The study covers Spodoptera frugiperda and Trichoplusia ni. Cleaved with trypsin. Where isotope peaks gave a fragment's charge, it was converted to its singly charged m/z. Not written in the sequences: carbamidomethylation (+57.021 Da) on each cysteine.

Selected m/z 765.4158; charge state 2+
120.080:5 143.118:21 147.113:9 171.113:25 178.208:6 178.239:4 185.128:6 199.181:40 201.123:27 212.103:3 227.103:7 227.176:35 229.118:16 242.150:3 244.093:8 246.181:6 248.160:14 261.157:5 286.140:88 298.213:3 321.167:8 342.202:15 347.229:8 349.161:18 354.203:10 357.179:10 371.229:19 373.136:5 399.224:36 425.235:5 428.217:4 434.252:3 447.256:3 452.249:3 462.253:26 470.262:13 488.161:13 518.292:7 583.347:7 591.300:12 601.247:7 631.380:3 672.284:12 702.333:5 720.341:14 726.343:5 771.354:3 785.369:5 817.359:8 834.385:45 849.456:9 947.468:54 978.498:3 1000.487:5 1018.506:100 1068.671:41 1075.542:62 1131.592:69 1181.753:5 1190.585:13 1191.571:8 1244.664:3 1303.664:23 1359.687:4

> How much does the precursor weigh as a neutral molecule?
In daltons, 1528.817, from (m/z − 1.00728) × 2.

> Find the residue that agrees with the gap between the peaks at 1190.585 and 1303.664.
For a gap of 113.079, the match is leucine or isoleucine (L/I), with residue mass 113.084.

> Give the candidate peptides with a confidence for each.
* ILLDPESMLASVNK: 0.99

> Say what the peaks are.
y1 147.113, a2 199.181, b2 227.176, y2 261.157, int(LLD) 342.202, int(LASV) 371.229, y8++ 425.235, y4 447.256, y5 518.292, y6 631.380, y8 849.456, y9 978.498, y10 1075.542, y11 1190.585, y12 1303.664

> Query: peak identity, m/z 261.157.
m/z 261.157 is y2: the last 2 residues (NK), charge 1+.